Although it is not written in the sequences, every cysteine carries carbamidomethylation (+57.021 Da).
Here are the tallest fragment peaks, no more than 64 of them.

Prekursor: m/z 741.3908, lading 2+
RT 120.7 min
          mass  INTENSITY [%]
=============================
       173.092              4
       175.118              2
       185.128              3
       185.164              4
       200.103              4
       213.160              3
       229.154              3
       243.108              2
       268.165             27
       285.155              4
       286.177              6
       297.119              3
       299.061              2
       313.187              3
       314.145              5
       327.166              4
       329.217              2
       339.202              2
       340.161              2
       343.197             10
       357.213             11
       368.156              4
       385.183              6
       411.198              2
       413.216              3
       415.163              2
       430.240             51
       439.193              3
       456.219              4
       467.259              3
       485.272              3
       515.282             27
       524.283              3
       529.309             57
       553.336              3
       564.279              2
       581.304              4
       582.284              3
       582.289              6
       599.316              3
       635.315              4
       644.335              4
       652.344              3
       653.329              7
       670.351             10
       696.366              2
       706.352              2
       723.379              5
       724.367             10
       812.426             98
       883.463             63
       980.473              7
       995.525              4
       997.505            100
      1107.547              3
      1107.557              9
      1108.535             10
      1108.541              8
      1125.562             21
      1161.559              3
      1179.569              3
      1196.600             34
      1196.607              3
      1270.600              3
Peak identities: 173.09 b2 | 175.12 y1 | 185.13 internal-IA | 200.10 internal-AQ | 243.11 internal-QN | 268.17 b3-H2O | 286.18 b3 | 313.19 internal-IAQ | 314.15 internal-AQN | 329.22 a4 | 339.20 b4-H2O | 357.21 b4 | 385.18 internal-AQNA | 413.22 y4-NH3 | 430.24 y4 | 467.26 b5-H2O | 485.27 b5 | 529.31 y5 | 581.30 b6-H2O | 582.29 b6-NH3 | 599.32 b6 | 644.34 y6 | 652.34 b7-H2O | 653.33 b7-NH3 | 670.35 b7 | 723.38 b8-H2O | 724.37 b8-NH3 | 812.43 y8 | 883.46 y9 | 980.47 y10-NH3 | 997.51 y10 | 1107.56 y11-H2O | 1108.54 y11-NH3 | 1125.56 y11 | 1179.57 y12-NH3 | 1196.60 y12
Sequence: ATIAQNAAPDVPASR (very strong)
Theoretical neutral mass: 1480.7634 Da
Mass error: +2.5 ppm
Explained intensity: 83%
Backbone bonds with an ion: 10 of 14
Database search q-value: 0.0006
Measured neutral mass: 1480.767 Da
Specificity: one end was not made by the enzyme

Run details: Species sampled: Schaalia odontolytica. The sample: material: cell wall; medium: brain heart infusion (BHI) broth; time: 24 h growth; extract: mutanolysin-released cell wall proteins. The digestion used trypsin. Acquisition instrument: Orbitrap Fusion.